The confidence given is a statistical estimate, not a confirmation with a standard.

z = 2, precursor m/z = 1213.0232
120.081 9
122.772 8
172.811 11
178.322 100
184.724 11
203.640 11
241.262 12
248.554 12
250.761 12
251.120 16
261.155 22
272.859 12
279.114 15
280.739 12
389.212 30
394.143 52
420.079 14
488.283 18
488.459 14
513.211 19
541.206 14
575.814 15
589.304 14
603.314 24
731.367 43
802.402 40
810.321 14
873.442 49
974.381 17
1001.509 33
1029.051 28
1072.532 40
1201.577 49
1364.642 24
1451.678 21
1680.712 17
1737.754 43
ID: MFDFFGNDSYQ(deam)AQAAQDVQNK (high)
Mods: deamidation on Q11; Calculated monoisotopic mass: 2424.0328 Da; Precursor mass error: -0.4 ppm; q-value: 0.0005; Order not shown by the fragments: M1-F2, G6-D8, N20-K21
Annotation: {"120.08": "imm(F)", "251.12": "a2", "261.16": "y2", "279.11": "b2", "389.21": "y3", "394.14": "b3", "488.28": "y4", "541.21": "b4", "603.31": "y5", "731.37": "y6", "802.40": "y7", "873.44": "y8", "974.38": "b8", "1001.51": "y9", "1072.53": "y10", "1201.58": "y11", "1364.64": "y12", "1451.68": "y13", "1737.75": "y16"}

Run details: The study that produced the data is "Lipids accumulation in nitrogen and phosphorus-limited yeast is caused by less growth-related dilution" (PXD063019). Species in the dataset: Yarrowia lipolytica and Rhodotorula toruloides. The sample: strain: IFO0880; material: cells; method: label-free data-dependent acquisition, Orbitrap Fusion Lumos. Digest: trypsin. Fragmentation: HCD.